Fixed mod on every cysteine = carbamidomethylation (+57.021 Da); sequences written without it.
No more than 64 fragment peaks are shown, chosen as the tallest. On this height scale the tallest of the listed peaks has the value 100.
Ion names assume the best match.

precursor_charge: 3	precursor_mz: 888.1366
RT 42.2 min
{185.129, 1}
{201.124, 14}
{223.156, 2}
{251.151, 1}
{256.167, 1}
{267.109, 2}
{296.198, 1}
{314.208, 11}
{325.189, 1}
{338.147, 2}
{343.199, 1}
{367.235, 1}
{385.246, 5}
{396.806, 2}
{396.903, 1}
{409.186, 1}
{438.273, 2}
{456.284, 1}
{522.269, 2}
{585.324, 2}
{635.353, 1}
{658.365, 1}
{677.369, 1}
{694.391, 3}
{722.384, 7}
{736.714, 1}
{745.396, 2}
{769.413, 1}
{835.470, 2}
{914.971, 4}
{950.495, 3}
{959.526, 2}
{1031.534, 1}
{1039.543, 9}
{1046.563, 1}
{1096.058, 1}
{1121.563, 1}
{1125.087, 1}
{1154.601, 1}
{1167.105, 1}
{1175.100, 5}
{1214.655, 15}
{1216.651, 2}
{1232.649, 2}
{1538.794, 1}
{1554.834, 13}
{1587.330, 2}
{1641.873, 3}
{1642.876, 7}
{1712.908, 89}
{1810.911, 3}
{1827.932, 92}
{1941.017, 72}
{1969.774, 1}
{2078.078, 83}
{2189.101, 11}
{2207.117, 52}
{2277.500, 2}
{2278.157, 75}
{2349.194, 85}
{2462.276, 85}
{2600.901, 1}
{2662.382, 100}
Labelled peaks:
658.37 y6
745.40 y7
959.53 y9
1046.56 y10
1214.66 y12
1554.83 y15
1641.87 y16
1712.91 y17
1827.93 y18
1941.02 y19
2078.08 y20
1039.54 y20^2
2207.12 y21
2278.16 y22
2349.19 y23
1175.10 y23^2
2462.28 y24
201.12 b2
314.21 b3
385.25 b4
456.28 b5
585.32 b6
722.38 b7
835.47 b8
950.50 b9
1031.53 b21^2
677.37 y13-NH3^2
769.41 y15-NH3^2
1810.91 y18-NH3
2189.10 y21-H2O
296.20 b3-H2O
367.24 b4-H2O
438.27 b5-H2O
694.39 a7
2662.38 precursor
185.13 internal LA
223.16 internal HI-CO
251.15 internal HI
256.17 internal LAA
267.11 internal EH
338.15 internal AEH
409.19 internal AAEH
Rank 1: SILAAEHIDASPSRPASTLSGGQLQR
Assignment confidence: 99%
Competing matches: none in contention
Modified residues: none
Chemical formula: C112H188N36O39
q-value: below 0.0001
Protein: ABC transporter, ATP-binding protein (FUT82_03480, A0A0B7H0T4)
Neutral mass: 2661.388 Da

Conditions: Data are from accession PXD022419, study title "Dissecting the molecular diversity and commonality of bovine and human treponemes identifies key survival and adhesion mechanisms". Sample conditions: organism: Treponema phagedenis; material: cell pellet. The protease here was trypsin. What were the spectra measured on? Q Exactive.